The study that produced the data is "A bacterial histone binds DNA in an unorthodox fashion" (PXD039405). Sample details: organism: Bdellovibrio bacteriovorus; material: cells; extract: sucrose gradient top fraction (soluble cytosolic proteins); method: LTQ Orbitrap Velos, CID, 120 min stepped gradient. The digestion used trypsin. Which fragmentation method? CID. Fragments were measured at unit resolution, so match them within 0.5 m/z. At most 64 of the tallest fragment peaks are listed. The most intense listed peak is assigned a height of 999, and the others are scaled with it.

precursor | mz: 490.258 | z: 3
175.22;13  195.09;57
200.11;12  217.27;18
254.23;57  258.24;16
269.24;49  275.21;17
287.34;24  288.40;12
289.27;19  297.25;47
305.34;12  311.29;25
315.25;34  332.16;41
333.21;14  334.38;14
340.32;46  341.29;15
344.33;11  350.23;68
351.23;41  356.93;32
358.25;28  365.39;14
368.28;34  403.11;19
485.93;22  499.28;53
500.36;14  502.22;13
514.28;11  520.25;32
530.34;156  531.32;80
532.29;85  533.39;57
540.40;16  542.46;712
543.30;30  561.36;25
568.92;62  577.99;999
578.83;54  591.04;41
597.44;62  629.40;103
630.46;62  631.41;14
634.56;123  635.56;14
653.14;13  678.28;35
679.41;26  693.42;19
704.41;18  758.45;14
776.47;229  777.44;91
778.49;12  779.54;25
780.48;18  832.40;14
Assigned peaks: 532.29 (y6), 776.47 (y8), 485.93 (y10 2+), 542.46 (y11 2+), 577.99 (y12 2+), 634.56 (y13 2+), 315.25 (b4), 499.28 (b6), 591.04 (b13 2+), 297.25 (b4-H2O), 368.28 (b5-H2O), 500.36 (b6 isotope), 777.44 (y8 isotope)
Interpretation: GGSLALGHPFAATGGR
P(correct): 0.99
Chemical formula: C64H101N21O19; Explained intensity: 60%; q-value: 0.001; Order taken from the database: G1-S3, G7-H8, P9-F10, A11-T13, G14-R16